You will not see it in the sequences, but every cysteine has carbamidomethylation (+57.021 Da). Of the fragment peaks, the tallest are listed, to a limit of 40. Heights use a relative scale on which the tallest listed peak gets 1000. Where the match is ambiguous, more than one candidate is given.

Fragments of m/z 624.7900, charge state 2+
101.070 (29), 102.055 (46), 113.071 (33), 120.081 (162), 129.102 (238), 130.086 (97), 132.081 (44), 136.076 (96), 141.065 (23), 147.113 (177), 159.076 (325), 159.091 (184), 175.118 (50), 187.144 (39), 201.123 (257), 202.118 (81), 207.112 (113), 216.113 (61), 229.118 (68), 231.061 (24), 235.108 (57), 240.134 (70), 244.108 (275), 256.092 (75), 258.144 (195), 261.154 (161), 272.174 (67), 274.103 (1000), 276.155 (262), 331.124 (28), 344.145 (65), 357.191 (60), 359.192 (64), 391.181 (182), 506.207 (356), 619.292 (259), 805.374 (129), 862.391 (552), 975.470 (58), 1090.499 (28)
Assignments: 274.10 (b3); 862.39 (y7); 506.21 (y4); 159.08 (b2); 244.11 (int GW); 276.16 (y2); 619.29 (y5); 201.12 (int DI-CO); 129.10 (y1-H2O); 258.14 (y2-H2O); 159.09 (W immonium); 391.18 (y3); 147.11 (y1); 805.37 (y6); 130.09 (y1-NH3); 256.09 (b3-H2O); 229.12 (int DI); 344.15 (int IDD); 216.11 (int GW-CO); 357.19 (int IGW); 975.47 (y8); 102.06 (E immonium); 1090.50 (y9); 231.06 (int DD); 141.07 (b2-H2O)
First choice: TGDIGWIDDEK (prob. 99%)
Molecular formula: C54H81N13O21 | Theoretical neutral mass: 1247.5670 Da | Backbone bonds with an ion: 9 of 10 | Protein: AMP-dependent synthetase/ligase domain-containing protein (HMPREF9195_02196, A0AA87NNZ4) | Protein positions: 442-452 | Order not fixed by the main ion series: T1-G2

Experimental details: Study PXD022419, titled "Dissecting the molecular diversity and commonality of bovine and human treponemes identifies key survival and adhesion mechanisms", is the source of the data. Recorded for this sample: material: cell pellet. Digest: trypsin. The peptides were measured on Q Exactive.